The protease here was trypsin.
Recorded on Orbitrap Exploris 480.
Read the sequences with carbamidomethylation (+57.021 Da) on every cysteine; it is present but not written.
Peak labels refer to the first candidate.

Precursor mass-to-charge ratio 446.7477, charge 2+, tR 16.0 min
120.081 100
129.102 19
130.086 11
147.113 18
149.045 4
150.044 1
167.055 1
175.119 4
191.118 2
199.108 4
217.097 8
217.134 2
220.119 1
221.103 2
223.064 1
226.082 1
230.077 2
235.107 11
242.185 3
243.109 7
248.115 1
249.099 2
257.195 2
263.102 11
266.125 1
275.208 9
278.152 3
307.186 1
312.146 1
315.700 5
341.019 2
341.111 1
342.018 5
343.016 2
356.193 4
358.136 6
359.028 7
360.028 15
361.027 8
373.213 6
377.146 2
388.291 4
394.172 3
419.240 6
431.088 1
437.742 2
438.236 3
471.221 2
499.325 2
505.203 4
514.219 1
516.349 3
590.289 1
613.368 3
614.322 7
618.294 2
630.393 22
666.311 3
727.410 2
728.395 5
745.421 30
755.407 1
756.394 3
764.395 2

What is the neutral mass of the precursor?
Mass (neutral) 891.481 Da, computed as (m/z − 1.00728) × 2.

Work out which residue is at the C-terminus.
Lysine, i.e. K.

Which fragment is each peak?
m/z 147.113: y1 +K
m/z 275.208: y2 +K
m/z 388.291: y3 +L
m/z 516.349: y4 +Q
m/z 630.393: y5 +N
m/z 315.700: y5++
m/z 745.421: y6 +D
m/z 373.213: y6++
m/z 263.102: b2 +FD
m/z 377.146: b3 +N
m/z 505.203: b4 +Q
m/z 618.294: b5 +L
m/z 129.102: y1-H2O
m/z 130.086: y1-NH3
m/z 257.195: y2-H2O
m/z 499.325: y4-NH3
m/z 613.368: y5-NH3
m/z 307.186: y5-NH3++
m/z 727.410: y6-H2O
m/z 728.395: y6-NH3
m/z 235.107: a2
m/z 590.289: a5
m/z 437.742: prec-H2O++
m/z 438.236: prec-NH3++
m/z 230.077: internal DN
m/z 242.185: internal LK
m/z 243.109: internal NQ
m/z 356.193: internal NQL
m/z 358.136: internal DNQ
m/z 471.221: internal DNQL
m/z 120.081: immonium F

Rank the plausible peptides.
FDNQLKK
Conf.: 0.99
Also possible: none close

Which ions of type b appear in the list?
b2, b3, b4 and b5.

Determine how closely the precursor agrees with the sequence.
Computed m/z 446.7480, giving -0.6 ppm error.

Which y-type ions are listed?
y1, y2, y3, y4, y5 and y6.